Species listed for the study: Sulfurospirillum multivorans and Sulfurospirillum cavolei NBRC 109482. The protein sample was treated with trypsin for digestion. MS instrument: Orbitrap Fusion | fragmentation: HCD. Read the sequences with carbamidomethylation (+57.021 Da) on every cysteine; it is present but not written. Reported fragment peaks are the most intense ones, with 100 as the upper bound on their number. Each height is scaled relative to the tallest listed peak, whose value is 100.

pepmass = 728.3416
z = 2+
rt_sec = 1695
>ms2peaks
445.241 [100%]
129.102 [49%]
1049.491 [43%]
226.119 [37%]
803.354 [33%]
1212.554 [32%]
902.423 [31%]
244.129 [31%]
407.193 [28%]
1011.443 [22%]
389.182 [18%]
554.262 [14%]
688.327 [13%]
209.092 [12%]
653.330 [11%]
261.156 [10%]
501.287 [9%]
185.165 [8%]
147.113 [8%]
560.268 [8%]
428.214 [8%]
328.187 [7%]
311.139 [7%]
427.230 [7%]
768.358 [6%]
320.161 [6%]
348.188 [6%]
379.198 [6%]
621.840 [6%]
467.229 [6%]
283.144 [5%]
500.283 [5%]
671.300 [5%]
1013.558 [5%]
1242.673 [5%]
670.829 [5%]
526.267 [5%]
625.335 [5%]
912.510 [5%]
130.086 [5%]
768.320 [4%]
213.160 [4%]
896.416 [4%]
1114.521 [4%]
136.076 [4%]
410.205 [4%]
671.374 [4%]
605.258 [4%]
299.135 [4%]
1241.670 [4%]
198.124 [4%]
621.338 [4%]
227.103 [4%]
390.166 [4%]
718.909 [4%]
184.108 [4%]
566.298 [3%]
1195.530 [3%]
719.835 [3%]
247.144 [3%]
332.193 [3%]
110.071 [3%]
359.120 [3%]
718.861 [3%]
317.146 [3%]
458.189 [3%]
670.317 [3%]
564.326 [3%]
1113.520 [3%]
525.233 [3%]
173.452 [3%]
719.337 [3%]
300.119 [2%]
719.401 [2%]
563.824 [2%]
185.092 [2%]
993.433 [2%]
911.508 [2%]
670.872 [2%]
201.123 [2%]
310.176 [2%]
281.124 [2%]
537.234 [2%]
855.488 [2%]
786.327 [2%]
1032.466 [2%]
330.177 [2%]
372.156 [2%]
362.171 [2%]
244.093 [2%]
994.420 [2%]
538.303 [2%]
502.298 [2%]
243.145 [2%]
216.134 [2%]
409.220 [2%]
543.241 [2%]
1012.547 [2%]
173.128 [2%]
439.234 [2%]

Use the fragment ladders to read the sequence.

The neutral mass calculated from the precursor m/z 728.3416 and charge 2+ is 1454.669 Da.

The y ladder begins at 19.018 (water plus a proton) and is read from the C-terminus:
y1 147.113: +128.095 = K
y2 261.156: +114.043 = N
y3 348.188: +87.032 = S
y4 445.241: +97.053 = P
y5 560.268: +115.027 = D
y6 688.327: +128.059 = Q
y7 803.354: +115.027 = D
y8 902.423: +99.069 = V
y9 1049.491: +147.068 = F
y10 1212.554: +163.063 = Y
The last y ion falls 243.12 short of MH+, which corresponds to a gap consistent with D + K, or R + S

b ions: N-terminus first, starting mass one proton (1.007):
b2 244.129: +243.122 = a gap consistent with D + K, or R + S
b3 407.193: +163.064 = Y
b4 554.262: +147.069 = F
b5 653.330: +99.068 = V
b6 768.358: +115.028 = D
b7 896.416: +128.058 = Q
b8 1011.443: +115.027 = D
b10 1195.530: +184.087 = a gap consistent with P + S
Whole peptide (MH+, less water) minus the last b ion: 242.14 = a gap consistent with E + L/I, or K + N

Partial sequence: [gap 243.122]YFVDQDPSNK.

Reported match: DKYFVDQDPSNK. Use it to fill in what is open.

DK weighs 243.122, for the gap of 243.122.
Its calculated mass is 1454.668 Da, and the precursor gives 1454.669.

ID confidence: firm
Peak labels: y(1)-H2O = 129.102, y(1)-NH3 = 130.086, immonium Y = 136.076, y(1) = 147.113, internal-PS = 185.092, a(2) = 216.134, b(2)-H2O = 226.119, b(2)-NH3 = 227.103, y(2)-H2O = 243.145, internal-DQ = 244.093, b(2) = 244.129, internal-FV = 247.144, y(2) = 261.156, internal-PSN-H2O = 281.124, internal-YF-CO = 283.144, internal-PSN = 299.135, internal-DPS = 300.119, internal-YF = 311.139, y(3)-H2O = 330.177, y(3) = 348.188, internal-DQD = 359.120, internal-FVD = 362.171, a(3) = 379.198, b(3)-H2O = 389.182, b(3)-NH3 = 390.166, b(3) = 407.193, internal-YFV = 410.205, y(4)-H2O = 427.230, y(4)-NH3 = 428.214, internal-KYF = 439.234, y(4) = 445.241, internal-VDQD = 458.189, internal-YFVD = 525.233, a(4) = 526.267, b(4)-NH3 = 537.234, internal-KYFV = 538.303, y(5)-NH3 = 543.241, b(4) = 554.262, y(5) = 560.268, a(5) = 625.335, b(5) = 653.330, y(6)-H2O = 670.317, y(11)^2 = 670.829, y(6)-NH3 = 671.300, y(6) = 688.327, prec-H2O^2 = 719.337, prec-NH3^2 = 719.835, b(6) = 768.358, y(7)-NH3 = 786.327, y(7) = 803.354, b(7) = 896.416, y(8) = 902.423, b(8)-H2O = 993.433, b(8)-NH3 = 994.420, b(8) = 1011.443, y(9)-NH3 = 1032.466, y(9) = 1049.491, b(10) = 1195.530, y(10) = 1212.554